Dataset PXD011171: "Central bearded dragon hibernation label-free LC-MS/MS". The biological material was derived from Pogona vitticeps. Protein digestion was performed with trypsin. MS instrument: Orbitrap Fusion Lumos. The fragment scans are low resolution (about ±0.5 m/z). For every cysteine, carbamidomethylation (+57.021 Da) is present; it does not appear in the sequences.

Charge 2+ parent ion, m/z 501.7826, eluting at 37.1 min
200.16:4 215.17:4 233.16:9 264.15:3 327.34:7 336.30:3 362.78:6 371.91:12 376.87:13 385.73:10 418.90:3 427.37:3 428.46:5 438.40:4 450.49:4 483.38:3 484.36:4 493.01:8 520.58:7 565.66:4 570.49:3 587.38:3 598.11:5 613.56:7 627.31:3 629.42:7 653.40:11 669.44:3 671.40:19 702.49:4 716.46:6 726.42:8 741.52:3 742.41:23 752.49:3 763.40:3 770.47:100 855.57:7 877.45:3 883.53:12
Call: TGRTGPTVIT [99%]
Precursor mass error: +0.1 ppm
Matched intensity: 64%
Protein's organism: Pogona vitticeps
Order not shown by the fragments: T1-T4, G5-T7
Interpreted peaks: y2-H2O+ (215.17), y2+ (233.16), b8-H2O++ (376.87), b8++ (385.73), p-H2O++ (493.01), y6+ (587.38), b7-H2O+ (653.40), b7+ (671.40), a8+ (742.41), b8-H2O+ (752.49), b8+ (770.47), a9+ (855.57), b9+ (883.53)